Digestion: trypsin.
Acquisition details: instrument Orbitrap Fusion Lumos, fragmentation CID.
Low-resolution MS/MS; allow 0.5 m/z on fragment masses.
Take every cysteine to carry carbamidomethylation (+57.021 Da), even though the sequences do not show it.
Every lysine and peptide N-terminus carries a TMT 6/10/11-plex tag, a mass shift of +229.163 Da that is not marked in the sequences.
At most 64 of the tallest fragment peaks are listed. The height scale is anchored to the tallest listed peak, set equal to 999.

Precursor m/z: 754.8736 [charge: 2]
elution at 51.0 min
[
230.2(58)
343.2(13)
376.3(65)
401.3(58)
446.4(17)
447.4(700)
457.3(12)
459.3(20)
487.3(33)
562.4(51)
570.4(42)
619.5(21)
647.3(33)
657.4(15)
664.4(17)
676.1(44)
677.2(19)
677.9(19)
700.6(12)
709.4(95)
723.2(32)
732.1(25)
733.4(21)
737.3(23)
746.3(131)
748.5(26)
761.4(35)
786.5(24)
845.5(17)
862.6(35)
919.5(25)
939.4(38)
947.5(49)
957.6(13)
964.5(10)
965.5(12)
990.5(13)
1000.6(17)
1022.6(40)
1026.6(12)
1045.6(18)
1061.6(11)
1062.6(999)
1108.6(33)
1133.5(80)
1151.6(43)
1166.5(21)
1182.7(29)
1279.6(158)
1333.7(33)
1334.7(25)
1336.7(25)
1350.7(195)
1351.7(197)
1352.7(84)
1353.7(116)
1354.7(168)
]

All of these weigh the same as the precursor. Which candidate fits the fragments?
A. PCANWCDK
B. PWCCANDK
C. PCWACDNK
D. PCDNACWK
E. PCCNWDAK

Final answer: E, PCCNWDAK.

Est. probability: 0.99
Ion assignments: y1 at 376.3, y2 at 447.4, a2 at 459.3, b2 at 487.3, y3 at 562.4, a3 at 619.5, b3 at 647.3, a4 at 733.4, precursor-H2O^2 at 746.3, y4 at 748.5, b4 at 761.4, y5 at 862.6, a5 at 919.5, b5 at 947.5, y6 at 1022.6, b6 at 1062.6, b7 at 1133.5, y7 at 1182.7